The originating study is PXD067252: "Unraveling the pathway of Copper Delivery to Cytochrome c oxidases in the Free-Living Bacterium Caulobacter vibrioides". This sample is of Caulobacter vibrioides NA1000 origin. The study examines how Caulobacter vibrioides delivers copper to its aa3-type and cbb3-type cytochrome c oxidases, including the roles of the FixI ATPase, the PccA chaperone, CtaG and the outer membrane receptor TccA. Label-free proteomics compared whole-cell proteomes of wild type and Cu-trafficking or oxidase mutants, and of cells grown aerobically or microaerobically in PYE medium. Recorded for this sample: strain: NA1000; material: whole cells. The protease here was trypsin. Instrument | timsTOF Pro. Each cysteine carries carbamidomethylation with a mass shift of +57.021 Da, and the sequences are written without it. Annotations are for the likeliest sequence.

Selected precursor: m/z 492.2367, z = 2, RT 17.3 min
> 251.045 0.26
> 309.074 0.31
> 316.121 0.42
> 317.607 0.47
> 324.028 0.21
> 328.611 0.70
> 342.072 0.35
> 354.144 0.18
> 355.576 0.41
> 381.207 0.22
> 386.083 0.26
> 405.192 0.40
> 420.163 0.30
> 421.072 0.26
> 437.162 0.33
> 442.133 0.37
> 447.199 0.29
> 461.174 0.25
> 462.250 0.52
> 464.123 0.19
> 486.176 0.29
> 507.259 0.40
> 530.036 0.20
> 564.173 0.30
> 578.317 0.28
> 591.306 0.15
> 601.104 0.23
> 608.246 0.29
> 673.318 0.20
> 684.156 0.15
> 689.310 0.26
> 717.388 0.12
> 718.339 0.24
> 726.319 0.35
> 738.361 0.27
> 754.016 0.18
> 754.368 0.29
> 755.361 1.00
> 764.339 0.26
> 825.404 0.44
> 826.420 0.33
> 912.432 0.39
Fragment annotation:
- 462.250: y4
- 591.306: y5 +E
- 754.368: y6 +Y
- 825.404: y7 +A
- 912.432: y8 +S
Rank 1: ASAYEVTDK [probable, 90%]
PTMs: none
Chemical formula: C42H66N10O17
Monoisotopic mass: 982.4607 Da
Share of listed intensity explained: 13%
Bonds covered: 5 of 8
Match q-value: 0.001
Stretches of unproven order: V6-K9